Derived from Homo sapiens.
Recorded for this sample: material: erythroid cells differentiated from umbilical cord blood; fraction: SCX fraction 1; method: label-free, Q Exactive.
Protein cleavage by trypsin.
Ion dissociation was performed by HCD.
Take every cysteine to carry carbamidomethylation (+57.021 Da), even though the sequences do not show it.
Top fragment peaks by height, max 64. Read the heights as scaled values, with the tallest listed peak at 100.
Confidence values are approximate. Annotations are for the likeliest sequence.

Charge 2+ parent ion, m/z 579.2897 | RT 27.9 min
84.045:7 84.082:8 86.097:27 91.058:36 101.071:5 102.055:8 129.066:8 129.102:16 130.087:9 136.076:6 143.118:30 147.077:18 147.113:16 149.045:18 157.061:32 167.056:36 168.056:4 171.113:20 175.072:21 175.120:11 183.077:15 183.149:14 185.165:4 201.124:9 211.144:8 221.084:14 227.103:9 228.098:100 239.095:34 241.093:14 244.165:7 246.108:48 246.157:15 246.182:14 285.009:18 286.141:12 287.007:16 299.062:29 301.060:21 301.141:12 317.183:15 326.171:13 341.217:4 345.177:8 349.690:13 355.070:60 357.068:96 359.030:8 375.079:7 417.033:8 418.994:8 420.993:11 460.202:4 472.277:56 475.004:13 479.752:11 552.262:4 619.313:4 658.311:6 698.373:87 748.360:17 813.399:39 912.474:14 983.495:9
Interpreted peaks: y1 +K 147.113; y2 +V 246.182; y4 +PQ(deam) 472.277; y6 +PE 698.373; y6++ 349.690; y7 +D 813.399; y8 +V 912.474; b2 +SS 175.072; b3 +A 246.108; b4 +V 345.177; b5 +D 460.202; y1-H2O 129.102; y1-NH3 130.087; b2-H2O 157.061; b3-H2O 228.098; a2 147.077; a4 317.183; internal-AVD 286.141; internal-PQ(deam)V 326.171; E-H2O immonium 84.045; K-NH3 immonium 84.082; E immonium 102.055
Proposed peptide: SSAVDPEPQ(deam)VK
Assignment confidence: 0.99
Mods: deamidation on Q9; Elemental formula: C49H80N12O20; Mass error: +3.2 ppm; Protein: Heterochromatin protein 1-binding protein 3 (HP1BP3, Q5SSJ5); Position in protein: 248-258; Protein's organism: Homo sapiens; Precursor neutral mass: 1156.565 Da; Order taken from the database: P6-E7, P8-Q9